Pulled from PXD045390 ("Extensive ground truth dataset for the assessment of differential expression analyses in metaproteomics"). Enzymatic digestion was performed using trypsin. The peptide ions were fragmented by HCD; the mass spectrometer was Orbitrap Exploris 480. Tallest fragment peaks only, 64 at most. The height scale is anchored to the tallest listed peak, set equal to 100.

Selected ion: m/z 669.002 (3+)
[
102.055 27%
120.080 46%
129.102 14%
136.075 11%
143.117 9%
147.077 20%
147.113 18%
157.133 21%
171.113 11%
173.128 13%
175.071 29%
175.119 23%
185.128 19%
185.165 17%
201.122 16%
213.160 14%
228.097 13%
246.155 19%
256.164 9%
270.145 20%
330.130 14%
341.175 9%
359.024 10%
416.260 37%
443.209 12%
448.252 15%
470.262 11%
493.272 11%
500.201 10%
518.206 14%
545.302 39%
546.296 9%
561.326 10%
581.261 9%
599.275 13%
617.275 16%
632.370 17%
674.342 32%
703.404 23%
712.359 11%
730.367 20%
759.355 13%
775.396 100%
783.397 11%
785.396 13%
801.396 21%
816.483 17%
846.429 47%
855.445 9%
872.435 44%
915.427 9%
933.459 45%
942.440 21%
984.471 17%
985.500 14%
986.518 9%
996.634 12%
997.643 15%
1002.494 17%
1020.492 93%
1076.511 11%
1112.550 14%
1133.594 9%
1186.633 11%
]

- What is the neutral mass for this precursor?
  Take the m/z, subtract 1.00728, multiply what remains by 3, and you get 2003.984 Da.

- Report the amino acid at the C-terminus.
  Arginine (R)

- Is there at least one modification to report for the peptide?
  Negative.

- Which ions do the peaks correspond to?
  102.06 imm(E), 143.12 GL-CO internal, 147.08 a2, 157.13 IA-CO internal, 171.11 GL internal, 173.13 SL-CO internal, 175.07 b2, 175.12 y1, 185.13 IA internal, 185.17 VI-CO internal, 201.12 SL internal, 213.16 VI internal, 246.16 y2, 256.16 IAA internal, 270.15 b3-H2O, 330.13 DDV internal, 416.26 y4, 443.21 LDDV internal, 500.20 b5-H2O, 518.21 b5, 545.30 y5, 617.28 b6, 674.34 y6, 730.37 b7, 775.40 y7, 801.40 b8, 846.43 y8, 872.44 b9, 933.46 y9, 1020.49 y10

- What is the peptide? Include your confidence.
  SSLDDVIAAISSATEEGLAR [90%]